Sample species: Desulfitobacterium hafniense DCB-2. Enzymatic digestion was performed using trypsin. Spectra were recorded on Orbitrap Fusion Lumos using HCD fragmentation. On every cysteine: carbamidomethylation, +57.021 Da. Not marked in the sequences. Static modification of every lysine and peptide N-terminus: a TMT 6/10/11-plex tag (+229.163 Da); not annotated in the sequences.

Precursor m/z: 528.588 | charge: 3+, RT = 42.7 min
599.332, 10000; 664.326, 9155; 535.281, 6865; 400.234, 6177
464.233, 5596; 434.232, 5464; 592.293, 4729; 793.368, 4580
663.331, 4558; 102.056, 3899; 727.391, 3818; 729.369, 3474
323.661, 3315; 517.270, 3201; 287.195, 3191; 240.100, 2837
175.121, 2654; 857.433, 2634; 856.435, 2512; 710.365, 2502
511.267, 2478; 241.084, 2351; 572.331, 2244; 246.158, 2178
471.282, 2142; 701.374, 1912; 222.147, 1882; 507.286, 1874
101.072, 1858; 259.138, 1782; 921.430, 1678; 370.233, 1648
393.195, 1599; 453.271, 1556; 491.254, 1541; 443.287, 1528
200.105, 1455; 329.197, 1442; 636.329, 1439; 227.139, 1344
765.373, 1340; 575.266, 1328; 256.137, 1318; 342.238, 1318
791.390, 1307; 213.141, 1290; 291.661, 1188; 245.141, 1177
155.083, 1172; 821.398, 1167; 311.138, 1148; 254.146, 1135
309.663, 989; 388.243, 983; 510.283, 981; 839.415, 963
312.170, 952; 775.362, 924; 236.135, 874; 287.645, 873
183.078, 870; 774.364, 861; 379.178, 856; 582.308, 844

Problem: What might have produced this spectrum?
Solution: GM[Oxidation]TEEQAQAM[Oxidation]AR (0.99)

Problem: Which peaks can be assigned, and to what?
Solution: 101.07 is Q immonium | 102.06 is E immonium | 175.12 is y1 | 200.11 is int QA | 246.16 is y2 | 287.20 is b1 | 329.20 is y3-CH4SO | 370.23 is b2-CH4SO | 393.20 is y3 | 400.23 is y4-CH4SO | 434.23 is b2 | 464.23 is y4 | 471.28 is b3-CH4SO | 507.29 is a3 | 517.27 is b3-H2O | 535.28 is b3 | 575.27 is y5-NH3 | 592.29 is y5 | 599.33 is y6-CH4SO | 636.33 is a4 | 663.33 is y6 | 664.33 is b4 | 727.39 is y7-CH4SO | 729.37 is b5-CH4SO | 765.37 is a5 | 774.36 is y7-NH3 | 775.36 is b5-H2O | 791.39 is y7 | 793.37 is b5 | 856.44 is y8-CH4SO | 857.43 is b6-CH4SO | 921.43 is b6

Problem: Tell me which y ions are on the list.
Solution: y1, y2, y3, y4, y5, y6 and y7.

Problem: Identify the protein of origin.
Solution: Putative aminopeptidase (Dhaf_2391, B8FTI6), residues 68 to 79.

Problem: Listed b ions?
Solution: b1, b2, b3, b4, b5 and b6.

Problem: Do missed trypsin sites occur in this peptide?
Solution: Count: 0.